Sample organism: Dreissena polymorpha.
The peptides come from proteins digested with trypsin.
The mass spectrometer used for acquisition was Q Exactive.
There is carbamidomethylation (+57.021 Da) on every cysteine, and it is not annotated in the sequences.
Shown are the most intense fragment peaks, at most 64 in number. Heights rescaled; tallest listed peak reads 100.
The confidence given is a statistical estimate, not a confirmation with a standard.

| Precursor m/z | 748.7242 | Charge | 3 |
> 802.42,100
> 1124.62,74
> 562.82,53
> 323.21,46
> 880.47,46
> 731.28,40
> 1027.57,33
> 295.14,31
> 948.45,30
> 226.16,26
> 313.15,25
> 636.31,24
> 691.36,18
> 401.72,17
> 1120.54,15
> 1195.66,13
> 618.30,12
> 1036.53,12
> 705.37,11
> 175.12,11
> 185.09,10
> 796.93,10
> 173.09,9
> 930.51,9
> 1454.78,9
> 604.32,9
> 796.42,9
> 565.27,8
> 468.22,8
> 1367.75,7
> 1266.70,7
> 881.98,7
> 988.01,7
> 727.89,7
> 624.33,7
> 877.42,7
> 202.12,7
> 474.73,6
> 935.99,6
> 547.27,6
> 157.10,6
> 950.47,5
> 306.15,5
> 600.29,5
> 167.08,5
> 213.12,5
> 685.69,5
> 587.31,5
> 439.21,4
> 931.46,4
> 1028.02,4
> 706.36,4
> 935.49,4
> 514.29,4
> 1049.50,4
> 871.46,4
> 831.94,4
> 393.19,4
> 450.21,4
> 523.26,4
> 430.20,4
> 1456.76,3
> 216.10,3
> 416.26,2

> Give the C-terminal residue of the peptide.
It is arginine (R).

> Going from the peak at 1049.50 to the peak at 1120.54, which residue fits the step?
Difference 71.04, in line with alanine (A) (residue mass 71.04).

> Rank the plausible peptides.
{"TAPSQPAHSTAAPPKPTGMGAIR": "99%"}

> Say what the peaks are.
[(157.10, "internal PS-CO"), (167.08, "internal PS-H2O"), (173.09, "b2"), (175.12, "y1"), (185.09, "internal PS"), (216.10, "internal SQ"), (226.16, "internal PK"), (295.14, "internal PSQ-H2O"), (306.15, "internal PAH"), (313.15, "internal PSQ"), (323.21, "internal PPK"), (393.19, "internal PAHS"), (401.72, "y8++"), (416.26, "y4"), (430.20, "b9-H2O++"), (439.21, "b9++"), (514.29, "y10++"), (562.82, "y11++"), (565.27, "internal PAHSTA"), (600.29, "b13-H2O++"), (604.32, "y6"), (618.30, "internal PSQPAH"), (691.36, "y21+++"), (705.37, "y7"), (727.89, "y15++"), (796.42, "y16++"), (802.42, "y8"), (831.94, "y17++"), (871.46, "y18-H2O++"), (877.42, "b9"), (880.47, "y18++"), (935.49, "y19-H2O++"), (935.99, "y19-NH3++"), (988.01, "y20++"), (1027.57, "y10"), (1028.02, "y21-NH3++"), (1036.53, "y21++"), (1049.50, "b11"), (1120.54, "b12"), (1124.62, "y11"), (1195.66, "y12"), (1266.70, "y13"), (1367.75, "y14"), (1454.78, "y15")]